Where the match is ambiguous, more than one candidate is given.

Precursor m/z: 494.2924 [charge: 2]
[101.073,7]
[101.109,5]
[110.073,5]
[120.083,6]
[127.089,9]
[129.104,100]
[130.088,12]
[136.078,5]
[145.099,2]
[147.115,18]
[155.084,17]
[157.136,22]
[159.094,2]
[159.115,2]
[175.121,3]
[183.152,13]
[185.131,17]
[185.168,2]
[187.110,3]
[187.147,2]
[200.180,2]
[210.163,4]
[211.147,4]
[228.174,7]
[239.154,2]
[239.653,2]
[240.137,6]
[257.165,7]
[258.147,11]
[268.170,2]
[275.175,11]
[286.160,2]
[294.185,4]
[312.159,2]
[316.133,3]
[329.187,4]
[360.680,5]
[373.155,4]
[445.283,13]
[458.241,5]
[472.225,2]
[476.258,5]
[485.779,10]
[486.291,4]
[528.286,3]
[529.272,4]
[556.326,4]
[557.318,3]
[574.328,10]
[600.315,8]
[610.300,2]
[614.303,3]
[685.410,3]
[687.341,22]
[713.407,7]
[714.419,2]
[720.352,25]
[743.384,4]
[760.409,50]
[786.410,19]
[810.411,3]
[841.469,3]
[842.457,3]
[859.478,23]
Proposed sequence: KVWEGIQK (prob. 99%)
Modified residues: none
Error: +15.5 ppm
Intensity explained: 56%
Bonds covered: 6 of 7
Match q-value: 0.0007
Protein's organism: Carnobacterium maltaromaticum
Residues the ladder does not order: G5-I6
Fragment annotation: y1 (147.115), y2 (275.175), y4 (445.283), y5 (574.328), y6 (760.409), y7 (859.478), b2 (228.174), b6 (713.407), b7 (841.469), y1-H2O (129.104), y1-NH3 (130.088), y2-H2O (257.165), y2-NH3 (258.147), y6-NH3 (743.384), y7-NH3 (842.457), b2-H2O (210.163), b2-NH3 (211.147), a1 (101.109), a2 (200.180), a6 (685.410), precursor-NH3++ (485.779), int WEG (373.155), int VWEG (472.225), imm. Q (101.073), imm. W (159.094)

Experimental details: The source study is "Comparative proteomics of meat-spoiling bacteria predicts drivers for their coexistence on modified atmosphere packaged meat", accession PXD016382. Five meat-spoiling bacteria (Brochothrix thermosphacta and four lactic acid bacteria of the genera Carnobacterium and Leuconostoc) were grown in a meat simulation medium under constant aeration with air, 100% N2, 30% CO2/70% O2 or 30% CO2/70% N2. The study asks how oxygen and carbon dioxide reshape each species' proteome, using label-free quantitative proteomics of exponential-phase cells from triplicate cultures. The digestion used trypsin. The instrument in this experiment was Q Exactive HF-X; ions were fragmented by HCD.